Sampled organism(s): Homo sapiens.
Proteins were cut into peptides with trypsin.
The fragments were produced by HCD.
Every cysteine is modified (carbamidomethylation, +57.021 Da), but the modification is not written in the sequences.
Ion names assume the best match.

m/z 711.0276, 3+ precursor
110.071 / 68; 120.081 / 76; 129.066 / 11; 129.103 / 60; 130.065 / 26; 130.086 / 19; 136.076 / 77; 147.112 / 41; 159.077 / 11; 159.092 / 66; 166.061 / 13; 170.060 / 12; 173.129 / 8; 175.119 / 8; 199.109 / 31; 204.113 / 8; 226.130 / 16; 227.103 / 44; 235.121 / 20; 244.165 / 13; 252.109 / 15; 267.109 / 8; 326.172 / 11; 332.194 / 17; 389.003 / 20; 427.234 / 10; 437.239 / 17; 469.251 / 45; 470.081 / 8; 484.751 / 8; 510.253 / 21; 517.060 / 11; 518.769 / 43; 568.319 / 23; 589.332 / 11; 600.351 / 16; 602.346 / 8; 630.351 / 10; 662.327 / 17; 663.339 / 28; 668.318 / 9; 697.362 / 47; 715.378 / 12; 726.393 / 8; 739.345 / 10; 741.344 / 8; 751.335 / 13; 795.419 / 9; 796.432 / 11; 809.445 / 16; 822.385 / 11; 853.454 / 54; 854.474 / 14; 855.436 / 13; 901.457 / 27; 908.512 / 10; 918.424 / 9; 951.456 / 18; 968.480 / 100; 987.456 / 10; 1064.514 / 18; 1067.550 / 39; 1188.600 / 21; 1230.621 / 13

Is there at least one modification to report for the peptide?
The answer is no.

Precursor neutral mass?
The calculation (m/z − 1.00728) × 3 returns 2130.061 Da.

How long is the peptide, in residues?
18 residues.

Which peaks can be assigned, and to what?
y1 +K = 147.112; y3 +NA = 332.194; y4 +H = 469.251; y5 +V = 568.319; y6 +E = 697.362; y7 +V = 796.432; y8 +G = 853.454; y8^2 = 427.234; y9 +D = 968.480; y9^2 = 484.751; y10 +V = 1067.550; y11 +Y = 1230.621; b2 +PE = 227.103; b3 +V = 326.172; b6 +KFN = 715.378; b7 +W = 901.457; b8 +Y = 1064.514; b11^2 +VDG = 668.318; y1-H2O = 129.103; y1-NH3 = 130.086; y9-NH3 = 951.456; b4-NH3 = 437.239; a2 = 199.109; int. HN = 252.109; imm. H = 110.071; imm. F = 120.081; imm. Y = 136.076; imm. W = 159.092

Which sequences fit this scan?
* PEVKFNWYVDGVEVHNAK: almost certain